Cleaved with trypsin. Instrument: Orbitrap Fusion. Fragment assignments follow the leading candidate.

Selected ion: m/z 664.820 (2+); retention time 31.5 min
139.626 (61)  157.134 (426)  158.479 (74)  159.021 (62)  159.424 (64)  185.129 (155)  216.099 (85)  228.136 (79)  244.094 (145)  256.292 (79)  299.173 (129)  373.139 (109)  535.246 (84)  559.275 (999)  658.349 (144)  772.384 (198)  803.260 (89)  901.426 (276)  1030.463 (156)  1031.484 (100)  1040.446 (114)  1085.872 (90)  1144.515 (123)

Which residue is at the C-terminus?
K, lysine.

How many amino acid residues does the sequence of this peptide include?
12 residues.

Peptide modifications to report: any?
Negative.

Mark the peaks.
559.275  y5
658.349  y6 +V
772.384  y7 +N
901.426  y8 +E
1030.463  y9 +E
1144.515  y10 +N
185.129  b2 +AL
299.173  b3 +N
157.134  a2
216.099  NE-CO internal
228.136  LN internal
244.094  NE internal
373.139  NEE internal

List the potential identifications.
ALNEENVPDEAK, firm

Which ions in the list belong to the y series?
y5, y6, y7, y8, y9 and y10.

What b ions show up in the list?
b2 and b3.

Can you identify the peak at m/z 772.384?
m/z 772.384, ion y7, the last 7 residues (NVPDEAK), charge 1+.